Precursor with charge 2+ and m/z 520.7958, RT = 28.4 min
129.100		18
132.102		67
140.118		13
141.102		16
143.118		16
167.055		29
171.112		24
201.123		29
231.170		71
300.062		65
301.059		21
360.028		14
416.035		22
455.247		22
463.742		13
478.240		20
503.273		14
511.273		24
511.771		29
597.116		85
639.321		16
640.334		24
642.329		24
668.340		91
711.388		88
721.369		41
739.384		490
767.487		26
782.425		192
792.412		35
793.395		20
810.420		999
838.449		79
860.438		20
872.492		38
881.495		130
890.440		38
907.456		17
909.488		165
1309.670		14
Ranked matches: {"APGARNTAAVL": "confident, 99%"}
Mods: none
Elemental formula: C44H77N15O14
Monoisotopic mass: 1039.5774 Da
Precursor error: -0.4 ppm
Share of listed intensity explained: 79%
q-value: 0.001
Species: Homo sapiens
Precursor neutral mass: 1039.577 Da
Order not fixed by the main ion series: A1-P2, G3-T7
Interpreted peaks: {"132.102": "y_1+", "141.102": "a_2+", "143.118": "int(AV-CO)", "171.112": "int(AV)", "231.170": "y_2+", "455.247": "b_10++", "668.340": "b_7+", "711.388": "a_8+", "721.369": "b_8-H2O+", "739.384": "b_8+", "782.425": "a_9+", "792.412": "b_9-H2O+", "793.395": "b_9-NH3+", "810.420": "b_9+", "872.492": "y_9+", "881.495": "a_10+", "909.488": "b_10+"}

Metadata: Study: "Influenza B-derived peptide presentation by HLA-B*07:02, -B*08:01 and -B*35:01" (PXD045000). Sample origin: Homo sapiens. Conditions of this sample: strain: C1R.B*07:02; material: B-lymphoblastoid cells; genotype: transfected with HLA-B*07:02; treatment: uninfected; extract: HLA class I peptides immunopurified with W6/32 antibody; fraction: pool 1. The analysis was done without digesting the sample with a protease. The spectra were recorded on Q Exactive.